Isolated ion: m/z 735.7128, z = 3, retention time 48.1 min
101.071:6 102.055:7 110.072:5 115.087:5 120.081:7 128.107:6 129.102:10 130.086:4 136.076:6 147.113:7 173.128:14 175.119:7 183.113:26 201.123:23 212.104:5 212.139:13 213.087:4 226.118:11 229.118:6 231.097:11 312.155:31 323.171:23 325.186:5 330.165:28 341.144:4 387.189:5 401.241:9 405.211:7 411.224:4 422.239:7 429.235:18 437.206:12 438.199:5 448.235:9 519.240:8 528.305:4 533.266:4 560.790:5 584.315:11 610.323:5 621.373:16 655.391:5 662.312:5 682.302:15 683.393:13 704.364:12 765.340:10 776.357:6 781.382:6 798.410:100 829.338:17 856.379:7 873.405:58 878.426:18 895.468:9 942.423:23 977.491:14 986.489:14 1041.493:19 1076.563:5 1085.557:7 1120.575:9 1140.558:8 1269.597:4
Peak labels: 147.113 = y(1), 405.211 = y(4), 533.266 = y(5), 662.312 = y(6), 776.357 = y(7), 873.405 = y(8), 437.206 = y(8)++, 986.489 = y(9), 1085.557 = y(10), 704.364 = y(13)++, 584.315 = b(5), 798.410 = b(7), 895.468 = b(8), 448.235 = b(8)++, 1120.575 = b(10), 560.790 = b(10)++, 610.323 = b(11)++, 129.102 = y(1)-H2O, 130.086 = y(1)-NH3, 856.379 = y(8)-NH3, 781.382 = b(7)-NH3, 212.104 = int PN, 213.087 = int DP, 226.118 = int PQ, 312.155 = int VDP, 323.171 = int PPQ, 325.186 = int PQV, 341.144 = int PNE, 422.239 = int PPQV, 438.199 = int DPPQ, 101.071 = immonium Q, 102.055 = immonium E
Top candidate: RLENAVDPPQVLPNEQSGNK 0.99
PTMs: none
Chemical formula: C93H153N29O33
Mass error: -0.9 ppm
Intensity explained: 53%
Backbone bonds with an ion: 11 of 19
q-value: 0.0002
Source protein: 5'-3' exoribonuclease 2 homolog (Rat1, Q9VM71)

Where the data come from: Species of origin: Drosophila melanogaster. The sample was digested using trypsin. Measured on Q Exactive (HCD).